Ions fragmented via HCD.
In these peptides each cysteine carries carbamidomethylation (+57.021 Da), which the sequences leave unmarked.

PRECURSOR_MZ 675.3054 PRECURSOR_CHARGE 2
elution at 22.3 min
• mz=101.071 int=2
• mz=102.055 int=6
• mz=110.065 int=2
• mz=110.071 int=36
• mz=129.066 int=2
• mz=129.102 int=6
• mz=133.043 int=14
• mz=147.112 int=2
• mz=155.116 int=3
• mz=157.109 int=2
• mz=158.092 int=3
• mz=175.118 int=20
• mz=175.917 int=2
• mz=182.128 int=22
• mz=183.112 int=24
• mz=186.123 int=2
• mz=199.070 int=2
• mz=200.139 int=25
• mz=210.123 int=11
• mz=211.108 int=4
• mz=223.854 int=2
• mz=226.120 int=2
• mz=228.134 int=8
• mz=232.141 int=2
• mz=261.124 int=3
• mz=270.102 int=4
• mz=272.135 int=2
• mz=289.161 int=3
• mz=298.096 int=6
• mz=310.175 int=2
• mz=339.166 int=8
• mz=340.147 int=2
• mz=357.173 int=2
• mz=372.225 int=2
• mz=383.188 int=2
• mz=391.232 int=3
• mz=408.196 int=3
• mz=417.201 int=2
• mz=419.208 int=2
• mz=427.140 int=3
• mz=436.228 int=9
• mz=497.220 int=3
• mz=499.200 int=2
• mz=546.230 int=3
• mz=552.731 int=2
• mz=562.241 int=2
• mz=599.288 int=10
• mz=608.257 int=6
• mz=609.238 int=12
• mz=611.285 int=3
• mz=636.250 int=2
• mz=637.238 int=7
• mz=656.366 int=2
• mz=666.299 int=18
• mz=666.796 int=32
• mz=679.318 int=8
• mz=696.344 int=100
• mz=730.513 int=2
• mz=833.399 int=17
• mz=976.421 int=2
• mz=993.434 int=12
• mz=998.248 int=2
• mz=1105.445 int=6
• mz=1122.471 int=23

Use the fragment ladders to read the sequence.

The neutral mass of the precursor (m/z 675.3054, 2+) is 1348.596 Da.

The y series goes from the C-terminus, and its starting value is water plus a proton (19.018):
y1 175.118: +156.100 = R
y2 289.161: +114.043 = N
y3 436.228: +147.067 = F
y4 599.288: +163.060 = Y
y5 696.344: +97.056 = P
y6 833.399: +137.055 = H
y7 993.434: +160.035 = C(+57.02)
y8 1122.471: +129.037 = E
MH+ minus the last y ion: 227.13 = a gap that may be A + R, or L/I + N, or Q + V (this step gives no order)

With a proton (1.007) as the starting point, the b ladder from the N-terminus reads:
b2 228.134: +227.127 = a gap that may be A + R, or L/I + N, or Q + V (this step gives no order)
b3 357.173: +129.039 = E

Together the steps give <gap 227.127>ECHPYFNR, with each open stretch written as its mass.

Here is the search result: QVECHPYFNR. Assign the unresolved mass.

The gap of 227.127 is QV, calculated 227.127.
Peptide mass: 1348.598 Da (calculated).

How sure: 99%
Fragment matches:
y5	696.34
H immonium	110.07
precursor-NH3^2	666.80
a2	200.14
y8	1122.47
y1	175.12
precursor-H2O^2	666.30
y6	833.40
C(cam) immonium	133.04
y7	993.43
b2-H2O	210.12
y4	599.29
y3	436.23
b3-H2O	339.17
y5-NH3	679.32
b2	228.13
b5-NH3	637.24
y8-NH3	1105.45
internal-CH	298.10
E immonium	102.06
internal-CH-CO	270.10
b2-NH3	211.11
y2	289.16
y7^2	497.22
internal-PY	261.12
internal-ECH	427.14
y1-NH3	158.09
y8-H2O^2	552.73
a1	101.07
y6^2	417.20
b3	357.17
b5-H2O	636.25
y1-H2O	157.11
b3-NH3	340.15
b4-H2O	499.20
y2-NH3	272.14